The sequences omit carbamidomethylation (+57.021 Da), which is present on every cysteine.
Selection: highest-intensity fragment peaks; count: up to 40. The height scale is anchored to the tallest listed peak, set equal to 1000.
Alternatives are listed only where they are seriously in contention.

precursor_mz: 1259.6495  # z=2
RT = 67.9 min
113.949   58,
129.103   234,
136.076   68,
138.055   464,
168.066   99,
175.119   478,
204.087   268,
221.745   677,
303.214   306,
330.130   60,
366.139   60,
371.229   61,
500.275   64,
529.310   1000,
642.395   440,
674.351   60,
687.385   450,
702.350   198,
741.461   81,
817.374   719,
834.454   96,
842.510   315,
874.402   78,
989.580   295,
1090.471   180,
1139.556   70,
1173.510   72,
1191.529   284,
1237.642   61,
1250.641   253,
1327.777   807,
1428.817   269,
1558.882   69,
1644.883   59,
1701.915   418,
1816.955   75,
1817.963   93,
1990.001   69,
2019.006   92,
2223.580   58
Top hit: KIEEAMDGSETPQLFTVLPEKR
Estimated confidence: confident, 99%
Calculated mass: 2517.2785 Da
Backbone bonds with an ion: 14 of 21
Protein: Splicing factor 3B subunit 2 (SF3B2, Q13435)
Protein positions: 770-791
Species: Homo sapiens
Order not shown by the fragments: K1-E3, A5-M6, S9-E10, P12-L14, P19-E20
Labelled peaks: y1 +R = 175.119 | y2 +K = 303.214 | y4 +PE = 529.310 | y5 +L = 642.395 | y6 +V = 741.461 | y7 +T = 842.510 | y8 +F = 989.580 | y11 +PQL = 1327.777 | y12 +T = 1428.817 | y14 +SE = 1644.883 | y15 +G = 1701.915 | y16 +D = 1816.955 | y18 +AM = 2019.006 | b3 +KIE = 371.229 | b4 +E = 500.275 | b6 +AM = 702.350 | b7 +D = 817.374 | b8 +G = 874.402 | b10 +SE = 1090.471 | b11 +T = 1191.529 | b18 = 1990.001 | b11-H2O = 1173.510 | a6 = 674.351 | p-H2O++ = 1250.641 | internal-EEA = 330.130 | y16 isotope = 1817.963

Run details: The biological material was derived from Homo sapiens. Sample details: material: kidney tissue; method: LC-MS/MS, Q Exactive HF. Digestion: trypsin. Fragmentation mode: HCD.